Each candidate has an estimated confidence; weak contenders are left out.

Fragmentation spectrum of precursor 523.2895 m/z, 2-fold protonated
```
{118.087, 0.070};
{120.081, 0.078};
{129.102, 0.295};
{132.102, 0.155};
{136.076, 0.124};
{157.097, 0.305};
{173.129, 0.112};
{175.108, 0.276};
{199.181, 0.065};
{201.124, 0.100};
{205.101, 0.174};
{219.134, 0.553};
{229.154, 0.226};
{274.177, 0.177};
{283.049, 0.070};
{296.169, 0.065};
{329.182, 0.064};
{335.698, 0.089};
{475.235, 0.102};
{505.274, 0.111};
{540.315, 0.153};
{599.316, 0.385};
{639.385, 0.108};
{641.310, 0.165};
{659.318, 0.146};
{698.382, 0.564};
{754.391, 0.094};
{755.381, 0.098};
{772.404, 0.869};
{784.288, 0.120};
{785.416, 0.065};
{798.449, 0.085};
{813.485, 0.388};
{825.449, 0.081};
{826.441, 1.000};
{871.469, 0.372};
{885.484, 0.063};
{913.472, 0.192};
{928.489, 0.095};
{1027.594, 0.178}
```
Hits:
1. TMKNPSIVGV: confident
Modifications: none | Calculated monoisotopic mass: 1044.5638 Da | Precursor error: +0.7 ppm | Bond coverage: 6 of 9 | Source protein: Ragulator complex protein LAMTOR5 (LAMTOR5, O43504) | Residues: 12-21 | Residues the ladder does not order: T1-M2, K3-N4, P5-S6
What each peak is:
m/z 118.087: y(1)
m/z 157.097: y(2)-H2O
m/z 175.108: y(2)
m/z 205.101: a(2)
m/z 274.177: y(3)
m/z 475.235: b(4)
m/z 641.310: b(6)-H2O
m/z 659.318: b(6)
m/z 754.391: b(7)-H2O
m/z 755.381: b(7)-NH3
m/z 772.404: b(7)
m/z 813.485: y(8)
m/z 871.469: b(8)
m/z 928.489: b(9)
Likely interfering peptide: ALREEVQSL, charge 2, m/z 522.79; its peaks: y(1) 132.102, y(2) 219.134, b(5) 599.316, b(6) 698.382, b(7) 826.441, b(8) 913.472

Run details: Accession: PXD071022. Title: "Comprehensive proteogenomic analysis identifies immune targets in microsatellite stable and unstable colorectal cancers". Sample organism: Homo sapiens. Experimental condition: material: primary tumor tissue (colon); clinical group: colorectal adenocarcinoma; extract: HLA class I peptides (W6/32 immunoprecipitation). These are peptides measured without any protease digest. The data come from Orbitrap Ascend.